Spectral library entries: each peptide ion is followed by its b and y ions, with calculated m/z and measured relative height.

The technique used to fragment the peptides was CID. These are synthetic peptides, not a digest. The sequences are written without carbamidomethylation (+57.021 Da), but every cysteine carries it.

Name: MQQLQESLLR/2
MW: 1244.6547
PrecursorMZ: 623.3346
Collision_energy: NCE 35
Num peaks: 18
260.106 28 b2+
288.203 13 y2+
388.165 21 b3+
401.287 11 y3+
488.319 30 y4+
493.785 8 y8++
501.249 20 b4+
557.814 12 y9++
617.362 27 y5+
629.308 1 b5+
745.420 50 y6+
758.350 10 b6+
845.382 6 b7+
858.504 48 y7+
958.466 6 b8+
986.563 100 y8+
1071.550 11 b9+
1114.621 3 y9+

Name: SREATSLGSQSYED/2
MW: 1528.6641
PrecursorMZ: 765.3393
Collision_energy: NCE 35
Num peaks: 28
244.140 2 b2+
263.087 7 y2+
373.183 4 b3+
426.151 9 y3+
444.220 11 b4+
445.222 2 b9++
509.252 2 b10++
513.183 13 y4+
545.268 32 b5+
552.768 3 b11++
632.300 25 b6+
634.299 21 b12++
641.241 21 y5+
698.821 100 b13++
721.823 14 y13++
728.273 15 y6+
745.384 86 b7+
785.295 35 y7+
802.405 24 b8+
889.437 26 b9+
898.379 22 y8+
985.411 30 y9+
1017.496 67 b10+
1086.459 14 y10+
1104.528 29 b11+
1157.496 4 y11+
1267.591 48 b12+
1286.538 4 y12+

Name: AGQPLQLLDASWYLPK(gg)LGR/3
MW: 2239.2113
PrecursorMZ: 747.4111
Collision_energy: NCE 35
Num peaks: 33
232.140 2 y2+
257.124 11 b3+
342.711 24 y5++
345.224 4 y3+
399.253 11 y6++
467.261 5 b5+
480.785 4 y7++
573.825 8 y8++
587.362 4 y4+
595.320 9 b6+
617.341 5 y9++
652.859 7 y10++
684.415 100 y5+
708.404 10 b7+
710.373 15 y11++
766.915 15 y12++
797.499 23 y6+
821.488 8 b8+
823.457 26 y13++
887.486 19 y14++
936.515 4 b9+
944.028 5 y15++
948.504 1 b16++
960.562 19 y7+
1007.552 5 b10+
1094.584 4 b11+
1146.642 4 y8+
1233.674 3 y9+
1280.663 4 b12+
1304.711 2 y10+
1419.738 2 y11+
1443.727 4 b13+
1556.811 2 b14+

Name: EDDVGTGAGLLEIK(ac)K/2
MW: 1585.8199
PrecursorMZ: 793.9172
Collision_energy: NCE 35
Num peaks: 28
317.218 16 y2+
360.104 9 b3+
430.302 18 y3+
457.289 2 y8++
459.172 10 b4+
516.194 5 b5+
559.345 55 y4+
564.835 5 y11++
614.369 8 y12++
617.241 13 b6+
671.882 6 y13++
672.429 42 y5+
674.263 5 b7+
729.396 3 y14++
745.300 19 b8+
785.513 23 y6+
842.535 80 y7+
913.572 22 y8+
915.405 10 b10+
970.593 69 y9+
1028.490 17 b11+
1071.641 24 y10+
1128.662 100 y11+
1157.532 10 b12+
1227.731 8 y12+
1270.616 9 b13+
1342.758 2 y13+
1440.722 22 b14+

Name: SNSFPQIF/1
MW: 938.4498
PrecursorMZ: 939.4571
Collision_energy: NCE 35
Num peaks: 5
504.282 100 y4+
651.350 10 y5+
661.294 7 b6+
738.382 11 y6+
774.378 67 b7+

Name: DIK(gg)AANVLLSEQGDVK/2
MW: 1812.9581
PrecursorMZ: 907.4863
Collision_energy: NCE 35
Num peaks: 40
361.208 3 y3+
418.230 8 y4+
438.227 2 y8++
470.267 4 b8++
471.256 26 b3+
494.769 2 y9++
526.809 2 b9++
542.293 11 b4+
544.303 2 y10++
546.288 15 y5+
570.325 4 b10++
601.325 2 y11++
613.330 15 b5+
634.846 4 b11++
636.843 7 y12++
672.362 3 y13++
675.331 22 y6+
698.875 4 b12++
727.373 11 b6+
762.363 88 y7+
784.899 17 b14++
793.431 100 y14++
826.442 36 b7+
834.434 10 b15++
849.973 24 y15++
875.447 100 y8+
939.526 22 b8+
988.531 88 y9+
1052.610 44 b9+
1087.599 28 y10+
1139.642 11 b10+
1201.642 39 y11+
1268.684 10 b11+
1272.679 54 y12+
1343.717 61 y13+
1396.743 9 b12+
1453.765 4 b13+
1568.792 19 b14+
1585.854 1 y14+
1667.860 8 b15+

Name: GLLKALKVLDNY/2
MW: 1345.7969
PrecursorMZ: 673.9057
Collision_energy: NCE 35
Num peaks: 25
284.197 11 b3+
296.124 19 y2+
376.203 5 y6++
411.151 11 y3+
412.292 15 b4+
468.834 9 b9++
483.329 33 b5+
524.235 23 y4+
526.347 36 b10++
532.311 34 y9++
583.369 50 b11++
588.853 23 y10++
596.413 80 b6+
623.304 15 y5+
645.395 5 y11++
724.508 19 b7+
751.398 49 y6+
823.576 48 b8+
864.483 57 y7+
935.520 100 y8+
936.660 94 b9+
1051.687 52 b10+
1063.615 29 y9+
1165.730 4 b11+
1176.699 4 y10+

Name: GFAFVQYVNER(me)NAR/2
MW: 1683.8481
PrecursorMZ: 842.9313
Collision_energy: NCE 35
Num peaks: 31
246.156 4 y2+
276.134 57 b3+
360.199 34 y3+
423.203 45 b4+
436.738 1 y7++
518.270 9 y8++
522.271 39 b5+
530.316 100 y4+
582.299 20 y9++
631.834 40 y10++
650.330 16 b6+
659.358 9 y5+
663.336 5 b11++
705.368 37 y11++
720.357 10 b12++
740.886 13 y12++
755.875 10 b13++
773.401 13 y6+
813.393 69 b7+
814.421 57 y13++
872.470 6 y7+
912.461 25 b8+
1026.504 8 b9+
1035.533 14 y8+
1155.547 38 b10+
1163.592 8 y9+
1262.660 7 y10+
1325.664 19 b11+
1409.728 1 y11+
1439.707 18 b12+
1510.744 59 b13+